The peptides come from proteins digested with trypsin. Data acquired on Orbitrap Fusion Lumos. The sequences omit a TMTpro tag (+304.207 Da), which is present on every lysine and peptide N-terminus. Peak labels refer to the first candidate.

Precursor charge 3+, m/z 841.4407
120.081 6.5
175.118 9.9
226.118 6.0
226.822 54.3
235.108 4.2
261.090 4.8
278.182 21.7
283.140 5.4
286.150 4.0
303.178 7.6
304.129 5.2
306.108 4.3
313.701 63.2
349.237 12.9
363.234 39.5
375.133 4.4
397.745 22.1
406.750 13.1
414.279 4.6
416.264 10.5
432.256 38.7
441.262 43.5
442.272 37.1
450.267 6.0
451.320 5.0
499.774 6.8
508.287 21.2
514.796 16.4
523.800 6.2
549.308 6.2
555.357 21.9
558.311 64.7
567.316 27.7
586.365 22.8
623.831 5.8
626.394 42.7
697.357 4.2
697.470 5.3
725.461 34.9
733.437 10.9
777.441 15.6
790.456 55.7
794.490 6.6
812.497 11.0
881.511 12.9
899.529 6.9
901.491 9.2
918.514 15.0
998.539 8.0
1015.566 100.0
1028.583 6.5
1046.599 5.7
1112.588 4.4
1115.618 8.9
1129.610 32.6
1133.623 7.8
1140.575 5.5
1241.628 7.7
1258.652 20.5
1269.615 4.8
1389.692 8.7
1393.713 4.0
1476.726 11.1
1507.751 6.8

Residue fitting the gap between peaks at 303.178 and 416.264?
Difference 113.086, in line with leucine or isoleucine (L/I) (residue mass 113.084).

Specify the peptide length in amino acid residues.
Its length is 20 residues.

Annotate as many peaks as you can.
* 175.118 = y1
* 303.178 = y2
* 416.264 = y3
* 586.365 = y5
* 733.437 = y6
* 790.456 = y7
* 918.514 = y8
* 1015.566 = y9
* 508.287 = y9++
* 1129.610 = y10
* 1258.652 = y11
* 1389.692 = y12
* 1476.726 = y13
* 442.272 = b1
* 555.357 = b2
* 278.182 = b2++
* 626.394 = b3
* 313.701 = b3++
* 725.461 = b4
* 363.234 = b4++
* 812.497 = b5
* 406.750 = b5++
* 899.529 = b6
* 450.267 = b6++
* 1046.599 = b7
* 523.800 = b7++
* 1133.623 = b8
* 567.316 = b8++
* 1393.713 = b10
* 697.357 = b10++
* 1507.751 = b11
* 286.150 = y2-NH3
* 901.491 = y8-NH3
* 998.539 = y9-NH3
* 499.774 = y9-NH3++
* 1112.588 = y10-NH3
* 1241.628 = y11-NH3
* 794.490 = b5-H2O
* 397.745 = b5-H2O++
* 881.511 = b6-H2O
* 441.262 = b6-H2O++
* 1028.583 = b7-H2O
* 514.796 = b7-H2O++
* 1115.618 = b8-H2O
* 558.311 = b8-H2O++
* 623.831 = b9-H2O++
* 414.279 = a1
* 697.470 = a4
* 226.118 = PQ internal
* 235.108 = SF internal
* 261.090 = ME internal
* 283.140 = PQG internal
* 375.133 = MEN internal
* 120.081 = Imm-F

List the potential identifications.
HLAVSSFSMENPQGFGLLQR (secure)